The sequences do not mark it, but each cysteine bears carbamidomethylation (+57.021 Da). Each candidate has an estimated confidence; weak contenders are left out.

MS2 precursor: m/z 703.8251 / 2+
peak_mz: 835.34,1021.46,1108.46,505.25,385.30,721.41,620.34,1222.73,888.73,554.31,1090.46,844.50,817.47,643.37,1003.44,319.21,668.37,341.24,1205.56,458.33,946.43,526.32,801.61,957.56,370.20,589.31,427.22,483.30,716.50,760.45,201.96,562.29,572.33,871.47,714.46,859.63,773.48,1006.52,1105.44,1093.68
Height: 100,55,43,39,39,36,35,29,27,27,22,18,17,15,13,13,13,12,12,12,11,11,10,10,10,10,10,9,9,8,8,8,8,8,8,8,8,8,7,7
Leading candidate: IANSWNTDWGDK (99%)
Modifications: none
Formula: C62H87N17O21
Error: +6.7 ppm
Matched intensity: 61%
Bonds covered: 8 of 11
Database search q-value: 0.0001
Residues the ladder does not order: I1-A2, G10-K12
Fragment ions: 835.34 (y7); 1021.46 (y8); 1108.46 (y9); 505.25 (y4); 721.41 (y6); 620.34 (y5); 1222.73 (y10); 554.31 (b5-H2O); 1090.46 (y9-H2O); 817.47 (y7-H2O); 1003.44 (y8-H2O); 319.21 (y3); 668.37 (b6-H2O); 1205.56 (y10-NH3); 572.33 (b5)

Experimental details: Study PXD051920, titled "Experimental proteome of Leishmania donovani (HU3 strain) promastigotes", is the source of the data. Sample organism: Leishmania donovani. Conditions of this sample: strain: HU3; material: promastigote cells; time: mid-logarithmic growth phase; medium: RPMI with 10% fetal bovine serum and hemin. The protease used was trypsin. Run on LTQ Orbitrap Velos. MS2 resolution: low (0.5 m/z tolerance).